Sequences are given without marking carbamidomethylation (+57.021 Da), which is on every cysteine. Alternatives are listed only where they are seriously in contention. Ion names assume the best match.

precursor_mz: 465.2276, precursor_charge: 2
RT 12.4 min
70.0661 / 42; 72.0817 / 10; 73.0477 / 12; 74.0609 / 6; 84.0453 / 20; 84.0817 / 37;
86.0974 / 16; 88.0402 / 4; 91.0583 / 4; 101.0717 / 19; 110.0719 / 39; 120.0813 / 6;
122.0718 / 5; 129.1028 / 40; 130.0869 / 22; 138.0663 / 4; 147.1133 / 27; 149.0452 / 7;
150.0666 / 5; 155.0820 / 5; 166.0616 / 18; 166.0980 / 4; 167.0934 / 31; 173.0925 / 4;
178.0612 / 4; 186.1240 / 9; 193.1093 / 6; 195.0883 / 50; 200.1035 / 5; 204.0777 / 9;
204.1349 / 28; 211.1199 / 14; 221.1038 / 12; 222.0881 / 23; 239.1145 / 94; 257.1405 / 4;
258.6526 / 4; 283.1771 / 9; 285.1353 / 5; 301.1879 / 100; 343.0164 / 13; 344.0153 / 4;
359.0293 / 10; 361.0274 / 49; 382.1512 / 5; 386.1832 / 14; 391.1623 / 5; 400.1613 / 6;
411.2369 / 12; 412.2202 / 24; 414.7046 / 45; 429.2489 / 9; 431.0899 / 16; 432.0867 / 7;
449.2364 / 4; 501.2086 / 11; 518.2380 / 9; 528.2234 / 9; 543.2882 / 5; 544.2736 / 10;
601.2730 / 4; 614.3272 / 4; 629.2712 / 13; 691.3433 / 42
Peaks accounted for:
m/z 147.1133: y1 +K
m/z 204.1349: y2 +G
m/z 301.1879: y3 +P
m/z 429.2489: y4 +Q
m/z 544.2736: y5 +D
m/z 691.3433: y6 +F
m/z 414.7046: y7 2+ +H
m/z 239.1145: b2 +TH
m/z 386.1832: b3 +F
m/z 501.2086: b4 +D
m/z 629.2712: b5 +Q
m/z 129.1028: y1-H2O
m/z 130.0869: y1-NH3
m/z 186.1240: y2-H2O
m/z 283.1771: y3-H2O
m/z 411.2369: y4-H2O
m/z 412.2202: y4-NH3
m/z 221.1038: b2-H2O
m/z 74.0609: a1
m/z 211.1199: a2
m/z 601.2730: a5
m/z 155.0820: int PG
m/z 257.1405: int HF-CO
m/z 285.1353: int HF
m/z 391.1623: int FDQ
m/z 400.1613: int HFD
m/z 528.2234: int HFDQ
m/z 70.0661: imm(P)
m/z 84.0453: imm(Q-NH3)
m/z 84.0817: imm(K-NH3)
m/z 88.0402: imm(D)
m/z 101.0717: imm(Q)
m/z 110.0719: imm(H)
m/z 120.0813: imm(F)
Putative peptide: THFDQPGK (firm)
Monoisotopic mass: 928.4403 Da
Precursor mass error: +0.4 ppm
Intensity explained: 68%
Backbone bonds with an ion: 7 of 7
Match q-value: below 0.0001
Protein match: 60S ribosomal protein L13 (FUG_LOCUS832, A0A2H3FQL3)
Protein positions: 24-31

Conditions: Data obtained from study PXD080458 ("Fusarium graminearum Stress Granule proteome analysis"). Taxon: Fusarium graminearum. The sample: extract: stress granule-enriched fraction. Peptides were produced with trypsin as the protease. Spectrometer: Q Exactive.